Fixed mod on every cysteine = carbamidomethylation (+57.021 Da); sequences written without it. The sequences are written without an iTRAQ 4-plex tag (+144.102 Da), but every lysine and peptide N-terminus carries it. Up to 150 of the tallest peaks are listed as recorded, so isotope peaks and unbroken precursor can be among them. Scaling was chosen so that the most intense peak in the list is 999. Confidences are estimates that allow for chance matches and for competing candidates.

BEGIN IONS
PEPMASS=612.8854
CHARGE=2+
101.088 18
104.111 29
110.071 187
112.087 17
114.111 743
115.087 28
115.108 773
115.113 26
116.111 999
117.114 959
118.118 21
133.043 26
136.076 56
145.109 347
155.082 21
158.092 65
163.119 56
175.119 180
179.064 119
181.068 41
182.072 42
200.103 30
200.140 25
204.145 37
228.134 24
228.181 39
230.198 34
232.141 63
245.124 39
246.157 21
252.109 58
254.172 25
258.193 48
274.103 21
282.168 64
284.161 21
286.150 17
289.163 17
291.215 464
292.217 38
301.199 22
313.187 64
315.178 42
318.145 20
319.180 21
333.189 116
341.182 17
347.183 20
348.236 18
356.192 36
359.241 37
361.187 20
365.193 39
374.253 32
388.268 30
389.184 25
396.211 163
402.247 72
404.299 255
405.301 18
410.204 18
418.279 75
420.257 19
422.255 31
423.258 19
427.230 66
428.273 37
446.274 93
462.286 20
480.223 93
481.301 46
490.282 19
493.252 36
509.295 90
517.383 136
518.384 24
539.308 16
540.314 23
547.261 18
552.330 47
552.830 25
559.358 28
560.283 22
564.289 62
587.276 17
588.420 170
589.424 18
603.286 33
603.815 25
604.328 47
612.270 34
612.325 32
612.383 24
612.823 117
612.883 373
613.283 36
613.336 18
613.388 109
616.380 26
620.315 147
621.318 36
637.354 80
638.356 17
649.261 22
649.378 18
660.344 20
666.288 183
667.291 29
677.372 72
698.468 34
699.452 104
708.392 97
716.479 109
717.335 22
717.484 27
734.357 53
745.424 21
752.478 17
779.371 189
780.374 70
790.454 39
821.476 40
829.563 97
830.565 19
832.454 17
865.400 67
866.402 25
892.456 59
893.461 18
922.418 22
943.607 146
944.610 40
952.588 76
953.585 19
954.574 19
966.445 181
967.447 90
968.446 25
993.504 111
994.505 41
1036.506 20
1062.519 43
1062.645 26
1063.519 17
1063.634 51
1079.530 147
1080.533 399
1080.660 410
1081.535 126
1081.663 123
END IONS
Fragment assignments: 291.215 -> y1+ +K | 404.299 -> y2+ +L | 517.383 -> y3+ +L | 588.420 -> y4+ +A | 716.479 -> y5+ +Q | 829.563 -> y6+ +I | 943.607 -> y7+ +N | 282.168 -> b1+ +H | 396.211 -> b2+ +N | 509.295 -> b3+ +I | 637.354 -> b4+ +Q | 319.180 -> b4++ | 708.392 -> b5+ +A | 821.476 -> b6+ +L | 699.452 -> y5-NH3+ | 254.172 -> a1+ | 481.301 -> a3+ | 612.883 -> p++ | 313.187 -> internal IQA | 356.192 -> internal NIQ | 427.230 -> internal NIQA | 110.071 -> imm(H) | 145.109 -> tag ion | 114.111 -> reporter | 115.108 -> reporter | 115.113 -> reporter | 116.111 -> reporter | 117.114 -> reporter | 118.118 -> reporter 13C | 292.217 -> y1+ 13C | 405.301 -> y2+ 13C | 518.384 -> y3+ 13C | 589.424 -> y4+ 13C | 613.388 -> p++ 13C | 638.356 -> b4+ 13C | 717.484 -> y5+ 13C | 830.565 -> y6+ 13C | 944.610 -> y7+ 13C
Top hit: HNIQALLK
Estimated probability: 0.99
Modifications: only the fixed ones
Molecular formula: C50[13C]6H97N15[15N]2O13
Explained intensity: 54%
Bonds covered: 7 of 7
Protein match: cAMP-dependent protein kinase type I-alpha regulatory subunit (Prkar1a, Q9DBC7)
Protein positions: 25-32
Protein's organism: Mus musculus
Order taken from the database: none

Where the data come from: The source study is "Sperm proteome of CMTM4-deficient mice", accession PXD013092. This sample is of Mus musculus origin. Sample conditions: material: sperm; itraq mix: Cmtm4 knockout and wild type. Protein cleavage by trypsin. Mass spectrometer: Q Exactive.